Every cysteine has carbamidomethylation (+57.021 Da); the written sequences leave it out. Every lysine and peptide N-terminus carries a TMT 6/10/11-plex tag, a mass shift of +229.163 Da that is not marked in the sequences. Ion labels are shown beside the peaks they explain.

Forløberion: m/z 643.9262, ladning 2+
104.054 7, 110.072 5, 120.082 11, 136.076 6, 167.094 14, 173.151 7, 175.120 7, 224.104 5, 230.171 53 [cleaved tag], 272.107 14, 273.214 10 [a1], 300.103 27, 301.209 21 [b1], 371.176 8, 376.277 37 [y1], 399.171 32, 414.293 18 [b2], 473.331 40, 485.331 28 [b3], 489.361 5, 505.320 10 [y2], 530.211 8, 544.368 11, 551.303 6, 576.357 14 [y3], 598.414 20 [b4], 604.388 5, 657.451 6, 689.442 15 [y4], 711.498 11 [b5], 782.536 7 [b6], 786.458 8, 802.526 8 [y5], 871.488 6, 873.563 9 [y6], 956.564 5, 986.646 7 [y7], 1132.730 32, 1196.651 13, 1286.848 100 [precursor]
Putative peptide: ALAILAEK
Estimated probability: 99%
PTMs: only the fixed ones; Share of listed intensity explained: 56%; Bond coverage: 7 of 7; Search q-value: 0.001; Protein: 2-(1,2-epoxy-1,2-dihydrophenyl)acetyl-CoA isomerase (H16_A3593, Q0K5S0); Location: 159-166; Organism: Cupriavidus necator; Precursor neutral mass: 1285.838 Da; Residues whose order the peaks leave open: none

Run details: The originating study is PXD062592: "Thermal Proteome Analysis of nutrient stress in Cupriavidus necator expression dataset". Sample source (organism): Cupriavidus necator H16. Sample details: strain: H16; material: cells. Proteins were proteolysed with trypsin. Which instrument? Q Exactive. The software merged each recognised isotope cluster into one peak at charge 1.